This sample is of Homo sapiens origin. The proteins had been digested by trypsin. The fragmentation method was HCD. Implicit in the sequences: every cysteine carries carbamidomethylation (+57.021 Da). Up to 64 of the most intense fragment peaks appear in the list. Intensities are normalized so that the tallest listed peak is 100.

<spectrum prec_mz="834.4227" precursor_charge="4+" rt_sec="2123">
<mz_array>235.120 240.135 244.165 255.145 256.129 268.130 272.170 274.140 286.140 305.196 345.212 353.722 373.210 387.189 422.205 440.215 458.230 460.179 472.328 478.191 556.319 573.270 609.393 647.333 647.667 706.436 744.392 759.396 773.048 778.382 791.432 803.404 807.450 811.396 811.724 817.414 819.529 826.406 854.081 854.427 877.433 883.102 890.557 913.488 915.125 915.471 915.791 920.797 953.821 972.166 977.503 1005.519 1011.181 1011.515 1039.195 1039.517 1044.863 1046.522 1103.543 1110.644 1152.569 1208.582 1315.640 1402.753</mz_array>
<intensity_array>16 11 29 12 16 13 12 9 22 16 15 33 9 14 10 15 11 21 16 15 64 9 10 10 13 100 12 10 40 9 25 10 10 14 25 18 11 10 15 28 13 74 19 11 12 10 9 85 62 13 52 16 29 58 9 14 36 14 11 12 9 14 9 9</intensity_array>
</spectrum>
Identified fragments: 255.145 is y2-NH3, 256.129 is internal TTA-H2O, 272.170 is y2, 274.140 is internal TTA, 286.140 is b3-H2O, 373.210 is internal TTAV, 387.189 is b4-H2O, 458.230 is b5-H2O, 556.319 is y5, 647.333 is y16^3, 647.667 is y16^3 M+1, 773.048 is y19^3, 778.382 is y13^2, 811.396 is y20^3, 811.724 is y20^3 M+1, 826.406 is y14-NH3^2, 854.081 is y21^3, 883.102 is y22^3, 920.797 is y23^3, 953.821 is y24^3, 977.503 is y25^3, 1011.181 is y26^3, 1011.515 is y26^3 M+1, 1044.863 is y27^3, 1315.640 is y22-NH3^2
Hits:
1) TTTTAVISKDFTEDRIWLNGREEDVGQPR (90%)
Theoretical neutral mass: 3333.6589 Da
Precursor error: +0.8 ppm
From protein: Diphosphomevalonate decarboxylase (MVD, P53602)
Protein's organism: Homo sapiens
Order taken from the database: F11-E13, D14-I16, W17-D24, V25-Q27, P28-R29